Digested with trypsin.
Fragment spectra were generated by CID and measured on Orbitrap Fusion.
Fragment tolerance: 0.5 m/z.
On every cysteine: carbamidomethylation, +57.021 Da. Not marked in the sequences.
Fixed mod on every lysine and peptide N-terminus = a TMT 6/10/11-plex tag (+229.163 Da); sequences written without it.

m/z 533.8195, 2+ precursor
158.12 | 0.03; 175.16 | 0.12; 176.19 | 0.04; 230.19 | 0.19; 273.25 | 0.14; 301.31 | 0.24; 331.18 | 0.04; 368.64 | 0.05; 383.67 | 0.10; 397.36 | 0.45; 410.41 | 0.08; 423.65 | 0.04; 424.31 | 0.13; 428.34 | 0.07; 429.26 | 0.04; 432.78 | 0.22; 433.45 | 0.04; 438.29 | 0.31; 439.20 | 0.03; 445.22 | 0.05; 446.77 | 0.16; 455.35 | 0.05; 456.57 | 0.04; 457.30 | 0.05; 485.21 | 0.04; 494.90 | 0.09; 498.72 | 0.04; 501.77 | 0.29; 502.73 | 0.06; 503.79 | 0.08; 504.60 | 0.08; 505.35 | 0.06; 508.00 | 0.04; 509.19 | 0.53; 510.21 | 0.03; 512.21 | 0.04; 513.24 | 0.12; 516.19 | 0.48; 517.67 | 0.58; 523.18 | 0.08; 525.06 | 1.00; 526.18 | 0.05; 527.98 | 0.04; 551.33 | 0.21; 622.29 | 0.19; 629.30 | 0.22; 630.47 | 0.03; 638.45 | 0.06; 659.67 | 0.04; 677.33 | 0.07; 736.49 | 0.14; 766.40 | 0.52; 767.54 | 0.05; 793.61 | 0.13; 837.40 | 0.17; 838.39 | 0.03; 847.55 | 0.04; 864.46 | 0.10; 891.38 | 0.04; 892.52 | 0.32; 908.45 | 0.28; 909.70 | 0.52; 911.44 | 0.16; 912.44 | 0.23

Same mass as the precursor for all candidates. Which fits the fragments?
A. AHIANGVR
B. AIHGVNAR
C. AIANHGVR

A; AHIANGVR.

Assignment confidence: 0.99
Fragment matches:
158.12	y1-17
175.16	y1
273.25	a1
301.31	b1
331.18	y3
383.67	y7^2
397.36	b6^2
410.41	a2
428.34	y4-17
438.29	b2
439.20	b2 iso1
445.22	y4
446.77	b7^2
516.19	y5
525.06	precursor-18^2
551.33	b3
622.29	b4
629.30	y6
630.47	y6 iso1
736.49	b5
766.40	y7
767.54	y7 iso1
793.61	b6
892.52	b7